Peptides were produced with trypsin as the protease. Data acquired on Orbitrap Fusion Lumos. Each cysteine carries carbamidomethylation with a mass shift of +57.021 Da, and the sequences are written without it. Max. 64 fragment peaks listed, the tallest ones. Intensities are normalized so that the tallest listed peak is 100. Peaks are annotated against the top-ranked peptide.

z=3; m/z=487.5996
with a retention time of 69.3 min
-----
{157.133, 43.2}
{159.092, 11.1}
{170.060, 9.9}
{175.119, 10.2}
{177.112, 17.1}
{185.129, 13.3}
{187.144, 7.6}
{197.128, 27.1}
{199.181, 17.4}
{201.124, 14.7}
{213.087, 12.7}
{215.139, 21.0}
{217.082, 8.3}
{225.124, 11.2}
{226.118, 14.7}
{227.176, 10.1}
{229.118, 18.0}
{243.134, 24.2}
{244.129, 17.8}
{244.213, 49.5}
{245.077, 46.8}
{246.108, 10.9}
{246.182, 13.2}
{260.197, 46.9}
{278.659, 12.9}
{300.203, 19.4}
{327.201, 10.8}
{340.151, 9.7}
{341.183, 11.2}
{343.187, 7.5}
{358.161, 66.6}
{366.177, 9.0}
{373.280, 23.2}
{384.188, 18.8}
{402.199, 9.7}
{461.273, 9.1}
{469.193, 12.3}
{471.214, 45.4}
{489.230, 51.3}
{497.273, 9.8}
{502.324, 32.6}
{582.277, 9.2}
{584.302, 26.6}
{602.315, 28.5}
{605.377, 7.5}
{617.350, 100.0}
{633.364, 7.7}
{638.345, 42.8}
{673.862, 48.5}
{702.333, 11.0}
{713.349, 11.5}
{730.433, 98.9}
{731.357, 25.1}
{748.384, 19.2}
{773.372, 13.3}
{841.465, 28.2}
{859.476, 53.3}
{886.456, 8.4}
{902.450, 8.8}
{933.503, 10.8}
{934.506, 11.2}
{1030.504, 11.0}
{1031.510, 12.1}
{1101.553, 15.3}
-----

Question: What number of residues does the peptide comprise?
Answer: The peptide has 13 residues.

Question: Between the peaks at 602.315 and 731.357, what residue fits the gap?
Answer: The distance between the peaks is 129.042, which fits the residue mass of glutamate (E), 129.043.

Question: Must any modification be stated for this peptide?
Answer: Nope.

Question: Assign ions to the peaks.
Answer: 260.197 [y2 +LK]; 373.280 [y3 +L]; 187.144 [y3^2]; 502.324 [y4 +E]; 617.350 [y5 +D]; 730.433 [y6 +L]; 859.476 [y7 +E]; 244.129 [b2 +DK]; 489.230 [b5 +SGT]; 602.315 [b6 +L]; 731.357 [b7 +E]; 841.465 [y7-H2O]; 226.118 [b2-H2O]; 584.302 [b6-H2O]; 713.349 [b7-H2O]; 197.128 [TL-H2O internal]; 199.181 [LL-CO internal]; 201.124 [LD-CO internal]; 215.139 [TL internal]; 217.082 [DE-CO internal]; 225.124 [LE-H2O internal]; 227.176 [LL internal]; 229.118 [LD internal]; 243.134 [LE internal]; 245.077 [DE internal]; 246.108 [SGT internal]; 340.151 [ELD-H2O internal]; 358.161 [ELD internal]

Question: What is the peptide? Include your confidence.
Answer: DKSGTLELDELLK
Estimated confidence: high
Not ruled out: -

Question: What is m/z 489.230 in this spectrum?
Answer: The identity of the m/z 489.230 peak is b5: the first 5 residues (DKSGT), charge 1+.

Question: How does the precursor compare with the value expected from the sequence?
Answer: The deviation from the calculated m/z of 487.5996 is 0.0 ppm.

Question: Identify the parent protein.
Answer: Actinin-like protein, putative (EHI_164440, C4M1S6), residues 368 to 380 (other genes whose proteins hold it: 1).